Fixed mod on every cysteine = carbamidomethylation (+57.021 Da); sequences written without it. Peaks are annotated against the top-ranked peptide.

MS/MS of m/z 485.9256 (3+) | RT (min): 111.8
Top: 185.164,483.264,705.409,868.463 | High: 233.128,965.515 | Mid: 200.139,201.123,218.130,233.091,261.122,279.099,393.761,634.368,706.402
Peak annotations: y5 at 634.368, y6 at 705.409, y7 at 868.463, y8 at 965.515, y8²⁺ at 483.264, a2 at 185.164, PY-CO internal at 233.128, PY internal at 261.122, YD internal at 279.099
Proposed peptide: VIYDPYAFRSPK
Estimated probability: 90%
Mods: none
Formula: C70H102N16O18
Calculated monoisotopic mass: 1454.7558 Da
Mass error: -0.6 ppm
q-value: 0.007
Measured neutral mass: 1454.755 Da
Residues whose order the peaks leave open: V1-D4, F8-K12

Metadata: Sample conditions: organism: Trichodesmium; material: colonies of mixed morphology; setting: open ocean surface, subtropical Atlantic; extract: SDS protein extract, tryptic digest. The digest was prepared with trypsin. Acquisition instrument: Q Exactive HF.